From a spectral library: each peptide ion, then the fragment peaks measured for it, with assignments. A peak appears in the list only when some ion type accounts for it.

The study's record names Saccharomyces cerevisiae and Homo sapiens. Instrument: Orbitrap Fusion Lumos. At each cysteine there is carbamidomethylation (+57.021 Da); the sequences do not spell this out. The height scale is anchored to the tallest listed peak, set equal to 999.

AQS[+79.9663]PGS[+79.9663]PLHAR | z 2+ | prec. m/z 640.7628
[175.119,398] y1
[183.077,165] b2-NH3
[200.104,345] b2
[246.157,309] y2
[269.125,630] b3-H3PO4
[331.692,514] y6-H3PO4 2+
[367.103,271] b3
[380.680,171] y6 2+
[383.217,283] y3
[408.729,370] y8-H3PO4 2+
[457.717,390] y8 2+
[492.228,882] y9-H3PO4 2+
[591.777,747] p-H3PO4 2+
[593.354,808] y5
[662.376,266] y6-H3PO4
[816.449,999] y8-H3PO4
[914.427,688] y8
Est. probability: 0.99

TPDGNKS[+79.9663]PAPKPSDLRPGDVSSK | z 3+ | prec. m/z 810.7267
[171.113,125] a2
[199.108,109] b2
[226.156,514] internal PK
[234.145,167] y2
[321.178,109] y3
[420.247,230] y4
[479.771,456] y9 2+
[485.201,134] b5
[613.296,298] b6
[629.328,415] y12 2+
[682.318,223] b7-H3PO4
[689.347,141] y7
[741.901,493] y14 2+
[744.388,130] b15-H3PO4 2+
[778.069,799] p-H3PO4 3+
[805.059,143] p-NH3 3+
[825.946,483] y16 2+
[850.408,174] b9-H3PO4
[860.456,335] y17-H3PO4 2+
[948.385,116] b9
[958.534,389] y9
[1010.036,130] y20-H3PO4 2+
[1239.635,130] y12-H2O
[1257.646,999] y12
[1482.795,141] y14
Est. probability: 0.99

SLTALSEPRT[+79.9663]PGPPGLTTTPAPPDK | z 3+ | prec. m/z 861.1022
[171.092,69] y3-H2O 2+
[173.093,93] internal TA
[173.129,457] a2
[201.124,286] b2
[284.161,311] b3-H2O
[302.172,172] b3
[310.141,102] internal PPD
[355.199,422] b4-H2O
[359.194,101] y3
[373.209,158] b4
[438.236,161] y4-H2O
[456.247,999] y4
[468.283,82] b5-H2O
[624.337,268] y6
[646.350,119] y13 2+
[725.383,112] y7
[826.431,67] y8
[891.481,221] y18-H3PO4 2+
[927.479,103] y9
[940.471,330] y18 2+
[999.520,234] y20-H3PO4 2+
[1048.509,190] y20 2+
[1056.060,73] y21-H3PO4 2+
[1056.564,117] y21-H3PO4 2+ isotope
[1105.050,107] y21 2+
[1194.637,166] y12
[1290.610,67] b12
[1291.685,114] y13
[1445.764,306] y15
Est. probability: 0.99

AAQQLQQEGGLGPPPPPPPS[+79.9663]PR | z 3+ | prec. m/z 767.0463
[195.114,238] internal PP
[257.125,167] internal QQ
[271.141,151] b3
[272.173,912] y2
[365.207,211] y7-H3PO4 2+
[399.200,234] b4
[413.734,475] y8-H3PO4 2+
[414.197,182] y7 2+
[462.260,506] y9-H3PO4 2+
[462.722,360] y8 2+
[510.787,598] y10-H3PO4 2+
[511.248,432] y9 2+
[512.285,339] b5
[535.302,144] y5-H3PO4
[559.776,399] y10 2+
[632.354,539] y6-H3PO4
[633.278,278] y5
[640.342,185] b6
[729.406,893] y7-H3PO4
[730.330,489] y6
[826.458,999] y8-H3PO4
[827.383,933] y7
[897.446,143] b8
[923.512,710] y9-H3PO4
[924.435,908] y8
[994.467,139] b10-NH3
[1011.489,359] b10
[1020.562,147] y10-H3PO4
[1021.489,654] y9
[1118.542,167] y10
[1163.583,155] b12-H2O
[1164.573,179] b12-NH3
[1181.593,429] b12
Est. probability: 0.99